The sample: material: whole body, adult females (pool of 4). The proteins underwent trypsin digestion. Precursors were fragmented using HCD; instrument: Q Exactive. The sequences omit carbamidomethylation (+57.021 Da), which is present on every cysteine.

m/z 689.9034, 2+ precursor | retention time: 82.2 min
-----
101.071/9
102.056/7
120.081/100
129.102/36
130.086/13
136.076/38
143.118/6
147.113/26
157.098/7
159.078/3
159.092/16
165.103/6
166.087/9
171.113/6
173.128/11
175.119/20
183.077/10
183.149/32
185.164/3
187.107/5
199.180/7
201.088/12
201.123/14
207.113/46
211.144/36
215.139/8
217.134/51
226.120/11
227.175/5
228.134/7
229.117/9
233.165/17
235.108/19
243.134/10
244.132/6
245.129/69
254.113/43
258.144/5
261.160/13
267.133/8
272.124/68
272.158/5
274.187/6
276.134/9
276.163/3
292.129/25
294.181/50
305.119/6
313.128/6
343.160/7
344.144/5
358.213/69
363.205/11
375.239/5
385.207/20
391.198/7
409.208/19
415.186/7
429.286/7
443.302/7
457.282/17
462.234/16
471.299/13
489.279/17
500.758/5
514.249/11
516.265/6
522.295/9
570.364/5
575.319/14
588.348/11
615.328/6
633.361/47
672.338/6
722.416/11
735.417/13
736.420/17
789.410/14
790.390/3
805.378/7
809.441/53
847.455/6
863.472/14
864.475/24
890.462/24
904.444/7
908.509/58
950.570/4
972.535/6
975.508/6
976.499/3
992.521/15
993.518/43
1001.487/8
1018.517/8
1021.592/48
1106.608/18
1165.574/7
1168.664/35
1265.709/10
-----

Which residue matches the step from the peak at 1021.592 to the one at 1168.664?
The residue matching the gap of 147.072 is phenylalanine (F), residue mass 147.068.

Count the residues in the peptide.
Length: 12 residues.

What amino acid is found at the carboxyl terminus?
Lysine, K.

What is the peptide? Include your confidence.
IPFLVSSILDFK (confident, 99%)

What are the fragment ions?
120.081 is Imm-F; 129.102 is y1-H2O; 130.086 is y1-NH3; 147.113 is y1; 183.149 is a2; 211.144 is b2; 294.181 is y2; 358.213 is b3; 391.198 is y3-H2O; 409.208 is y3; 443.302 is a4; 457.282 is int(PFLV); 471.299 is b4; 522.295 is y4; 570.364 is b5; 633.361 is y11++; 809.441 is y7; 908.509 is y8; 1021.592 is y9; 1168.664 is y10; 1265.709 is y11
Probable second peptide in the scan: AYGVADIDVFQTVDLWEK/3 at m/z 690.34, with 235.108 is b2; 292.129 is b3; 462.234 is b5; 575.319 is y4; 789.410 is y6; 805.378 is b8; 890.462 is y7; 904.444 is b9; 1018.517 is y8